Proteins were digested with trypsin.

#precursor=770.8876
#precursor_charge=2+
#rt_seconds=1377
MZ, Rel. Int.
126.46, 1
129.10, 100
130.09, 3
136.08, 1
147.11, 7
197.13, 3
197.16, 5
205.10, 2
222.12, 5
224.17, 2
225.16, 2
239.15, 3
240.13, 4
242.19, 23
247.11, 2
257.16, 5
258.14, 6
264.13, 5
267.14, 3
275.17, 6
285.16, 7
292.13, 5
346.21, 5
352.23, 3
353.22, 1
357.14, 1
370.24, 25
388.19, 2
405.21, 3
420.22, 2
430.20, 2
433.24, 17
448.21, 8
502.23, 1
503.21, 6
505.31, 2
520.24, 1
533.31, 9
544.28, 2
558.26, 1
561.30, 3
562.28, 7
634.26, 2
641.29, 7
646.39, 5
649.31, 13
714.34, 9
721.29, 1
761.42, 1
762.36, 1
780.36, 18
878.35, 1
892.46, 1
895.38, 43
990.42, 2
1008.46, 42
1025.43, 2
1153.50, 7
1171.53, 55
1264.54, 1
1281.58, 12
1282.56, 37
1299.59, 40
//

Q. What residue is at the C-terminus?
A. K = lysine.

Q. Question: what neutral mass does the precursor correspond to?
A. From (m/z − 1.00728) × 2 we get 1539.761 Da.

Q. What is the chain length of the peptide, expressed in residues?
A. The peptide is 13 residues long.

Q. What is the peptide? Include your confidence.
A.
- IKQYIDMSESAQK [high, 99%]

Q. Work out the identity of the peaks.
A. {"y(1)-H2O": 129.10, "y(1)-NH3": 130.09, "Y immonium": 136.08, "y(1)": 147.11, "b(2)-H2O": 224.17, "b(2)-NH3": 225.16, "b(2)": 242.19, "y(2)-H2O": 257.16, "y(2)-NH3": 258.14, "int QY-CO": 264.13, "y(2)": 275.17, "int QY": 292.13, "y(3)": 346.21, "b(3)-H2O": 352.23, "b(3)-NH3": 353.22, "b(3)": 370.24, "int QYI": 405.21, "int KQY": 420.22, "y(4)": 433.24, "a(4)": 505.31, "int QYID": 520.24, "b(4)": 533.31, "y(5)-H2O": 544.28, "y(5)": 562.28, "y(11)-H2O++": 641.29, "b(5)": 646.39, "y(6)": 649.31, "y(12)++": 714.34, "b(6)": 761.42, "y(7)": 780.36, "y(8)-NH3": 878.35, "b(7)": 892.46, "y(8)": 895.38, "y(9)": 1008.46, "y(10)": 1171.53, "y(11)-H2O": 1281.58, "y(11)-NH3": 1282.56, "y(11)": 1299.59}